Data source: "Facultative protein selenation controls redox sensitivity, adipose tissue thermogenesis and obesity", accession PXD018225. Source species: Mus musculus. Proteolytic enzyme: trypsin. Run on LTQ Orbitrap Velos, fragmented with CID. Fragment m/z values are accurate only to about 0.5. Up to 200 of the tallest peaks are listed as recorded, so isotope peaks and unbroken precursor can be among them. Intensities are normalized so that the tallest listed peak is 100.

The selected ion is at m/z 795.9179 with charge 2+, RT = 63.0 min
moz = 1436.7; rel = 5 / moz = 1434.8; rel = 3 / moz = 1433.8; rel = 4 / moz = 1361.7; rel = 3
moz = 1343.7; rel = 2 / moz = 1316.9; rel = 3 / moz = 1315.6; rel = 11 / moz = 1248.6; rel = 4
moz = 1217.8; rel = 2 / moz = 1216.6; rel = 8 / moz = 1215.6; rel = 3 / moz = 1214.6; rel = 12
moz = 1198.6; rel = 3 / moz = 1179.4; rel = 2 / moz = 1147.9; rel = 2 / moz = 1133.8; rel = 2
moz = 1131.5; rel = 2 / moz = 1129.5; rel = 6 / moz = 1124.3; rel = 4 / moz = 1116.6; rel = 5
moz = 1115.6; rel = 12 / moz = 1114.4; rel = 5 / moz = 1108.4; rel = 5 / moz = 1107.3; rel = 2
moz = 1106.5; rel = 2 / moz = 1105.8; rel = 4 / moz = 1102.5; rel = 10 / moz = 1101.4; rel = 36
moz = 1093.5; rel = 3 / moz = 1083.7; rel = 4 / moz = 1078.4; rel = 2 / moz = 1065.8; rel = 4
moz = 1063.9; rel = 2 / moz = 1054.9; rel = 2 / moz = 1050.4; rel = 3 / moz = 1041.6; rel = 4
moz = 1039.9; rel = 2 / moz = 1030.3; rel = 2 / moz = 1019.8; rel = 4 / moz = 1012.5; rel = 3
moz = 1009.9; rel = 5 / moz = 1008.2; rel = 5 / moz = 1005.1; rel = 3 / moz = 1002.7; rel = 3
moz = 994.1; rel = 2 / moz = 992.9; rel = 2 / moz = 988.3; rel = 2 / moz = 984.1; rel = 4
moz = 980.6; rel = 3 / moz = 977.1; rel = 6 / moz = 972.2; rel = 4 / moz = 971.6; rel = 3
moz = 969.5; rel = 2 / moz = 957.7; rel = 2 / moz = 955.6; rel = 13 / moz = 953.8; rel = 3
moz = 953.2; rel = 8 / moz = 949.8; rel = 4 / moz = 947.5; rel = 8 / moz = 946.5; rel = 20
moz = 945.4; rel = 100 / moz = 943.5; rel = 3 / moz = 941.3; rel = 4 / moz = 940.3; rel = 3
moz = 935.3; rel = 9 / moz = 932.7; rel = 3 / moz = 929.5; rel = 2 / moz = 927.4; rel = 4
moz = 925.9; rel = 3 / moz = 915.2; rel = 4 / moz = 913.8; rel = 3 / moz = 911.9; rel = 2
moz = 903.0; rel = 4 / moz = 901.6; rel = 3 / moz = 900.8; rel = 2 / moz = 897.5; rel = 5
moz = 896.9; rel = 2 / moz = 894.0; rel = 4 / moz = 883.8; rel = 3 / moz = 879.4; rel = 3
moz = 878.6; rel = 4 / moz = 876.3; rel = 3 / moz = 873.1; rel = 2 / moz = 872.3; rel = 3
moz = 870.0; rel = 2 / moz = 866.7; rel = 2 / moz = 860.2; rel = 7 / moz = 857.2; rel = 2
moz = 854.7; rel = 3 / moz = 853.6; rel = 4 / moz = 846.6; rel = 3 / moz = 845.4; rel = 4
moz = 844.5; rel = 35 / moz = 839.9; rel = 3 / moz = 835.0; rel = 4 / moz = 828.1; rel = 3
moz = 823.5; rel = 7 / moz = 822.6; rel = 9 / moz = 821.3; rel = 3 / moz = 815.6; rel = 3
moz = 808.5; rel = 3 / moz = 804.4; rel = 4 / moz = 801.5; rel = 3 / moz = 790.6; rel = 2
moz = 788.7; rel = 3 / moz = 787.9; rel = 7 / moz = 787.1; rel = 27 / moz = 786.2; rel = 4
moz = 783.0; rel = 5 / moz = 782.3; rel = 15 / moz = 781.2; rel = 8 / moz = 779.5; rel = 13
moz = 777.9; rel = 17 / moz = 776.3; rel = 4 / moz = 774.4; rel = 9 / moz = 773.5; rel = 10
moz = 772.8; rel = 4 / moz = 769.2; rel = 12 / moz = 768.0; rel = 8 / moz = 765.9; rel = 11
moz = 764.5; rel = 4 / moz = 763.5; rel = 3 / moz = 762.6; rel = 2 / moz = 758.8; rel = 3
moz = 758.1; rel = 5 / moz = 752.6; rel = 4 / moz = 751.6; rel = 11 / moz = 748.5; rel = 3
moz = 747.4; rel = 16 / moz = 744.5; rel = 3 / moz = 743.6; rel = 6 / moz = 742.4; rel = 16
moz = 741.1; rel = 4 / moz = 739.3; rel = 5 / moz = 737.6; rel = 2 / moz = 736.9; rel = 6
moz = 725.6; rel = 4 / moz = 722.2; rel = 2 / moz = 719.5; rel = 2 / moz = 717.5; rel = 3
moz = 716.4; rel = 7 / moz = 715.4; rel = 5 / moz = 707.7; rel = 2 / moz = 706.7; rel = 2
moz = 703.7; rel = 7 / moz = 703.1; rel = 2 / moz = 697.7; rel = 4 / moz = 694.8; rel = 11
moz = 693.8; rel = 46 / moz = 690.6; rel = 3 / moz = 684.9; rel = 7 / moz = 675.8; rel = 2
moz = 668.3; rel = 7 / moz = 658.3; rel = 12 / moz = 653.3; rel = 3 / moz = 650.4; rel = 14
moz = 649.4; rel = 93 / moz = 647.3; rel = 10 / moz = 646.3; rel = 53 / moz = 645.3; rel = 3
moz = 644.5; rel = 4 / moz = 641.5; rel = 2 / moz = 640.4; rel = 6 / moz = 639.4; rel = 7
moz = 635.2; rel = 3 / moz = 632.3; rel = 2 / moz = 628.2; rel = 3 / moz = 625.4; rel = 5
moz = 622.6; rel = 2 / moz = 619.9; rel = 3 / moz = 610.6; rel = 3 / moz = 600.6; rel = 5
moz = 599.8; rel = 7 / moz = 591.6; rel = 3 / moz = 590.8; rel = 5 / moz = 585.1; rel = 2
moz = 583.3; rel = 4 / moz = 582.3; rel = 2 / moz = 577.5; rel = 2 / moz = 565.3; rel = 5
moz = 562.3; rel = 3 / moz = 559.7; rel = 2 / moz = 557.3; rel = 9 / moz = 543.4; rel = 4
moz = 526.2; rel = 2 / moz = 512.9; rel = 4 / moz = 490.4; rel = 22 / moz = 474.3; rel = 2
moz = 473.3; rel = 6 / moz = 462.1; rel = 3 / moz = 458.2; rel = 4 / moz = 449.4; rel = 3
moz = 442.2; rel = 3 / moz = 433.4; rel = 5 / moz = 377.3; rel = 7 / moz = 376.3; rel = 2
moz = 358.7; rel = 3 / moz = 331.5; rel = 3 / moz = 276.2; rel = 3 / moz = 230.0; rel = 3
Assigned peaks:
276.2: y3
462.1: y5
646.3: y7
747.4: y8
1101.4: y11
1214.6: y12
490.4: b2
715.4: b4
844.5: b5
945.4: b6
1129.5: b8
1216.6: b9
1315.6: b10
1198.6: b9-H2O
787.1: precursor-H2O++
647.3: y7 iso1
748.5: y8 iso1
845.4: b5 iso1
946.5: b6 iso1
1102.5: y11 iso1
1215.6: y12 iso1
1217.8: b9 iso1
Interpretation: (+229.16)-FLPQETPSSVADA [99%]
Molecular formula: C68[13C]4H112N15[15N]O24
Mass error: +4.6 ppm
Bond coverage: 8 of 12
From protein: Patatin-like phospholipase domain-containing protein 6 (Pnpla6, Q3TRM4)
Species: Mus musculus
Neutral mass: 1589.821 Da